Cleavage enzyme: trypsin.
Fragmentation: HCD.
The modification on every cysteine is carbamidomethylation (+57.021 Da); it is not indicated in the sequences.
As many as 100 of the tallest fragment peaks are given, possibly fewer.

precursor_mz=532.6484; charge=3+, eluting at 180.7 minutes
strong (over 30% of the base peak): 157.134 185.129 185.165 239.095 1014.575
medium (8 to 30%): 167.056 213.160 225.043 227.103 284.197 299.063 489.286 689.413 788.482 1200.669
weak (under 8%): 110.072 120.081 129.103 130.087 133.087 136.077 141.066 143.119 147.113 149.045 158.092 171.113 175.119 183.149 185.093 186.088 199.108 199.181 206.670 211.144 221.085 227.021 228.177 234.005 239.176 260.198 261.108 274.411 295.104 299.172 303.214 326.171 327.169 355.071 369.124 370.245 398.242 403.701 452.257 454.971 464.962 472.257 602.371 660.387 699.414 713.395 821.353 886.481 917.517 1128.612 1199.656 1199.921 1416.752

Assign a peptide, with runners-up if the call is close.
ALVLANPEVSLWRK - very high, 99%

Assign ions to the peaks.
147.113: y1 +K; 303.214: y2 +R; 489.286: y3 +W; 602.371: y4 +L; 689.413: y5 +S; 788.482: y6 +V; 917.517: y7 +E; 1014.575: y8 +P; 1128.612: y9 +N; 1199.656: y10 +A; 185.129: b2 +AL; 284.197: b3 +V; 129.103: y1-H2O; 130.087: y1-NH3; 157.134: a2; 158.092: int AN-CO; 185.165: int LV-CO; 186.088: int AN; 199.108: int PE-CO; 213.160: int LV; 227.103: int PE; 299.172: int LAN; 326.171: int PEV; 398.242: int VLAN; 1200.669: y10 13C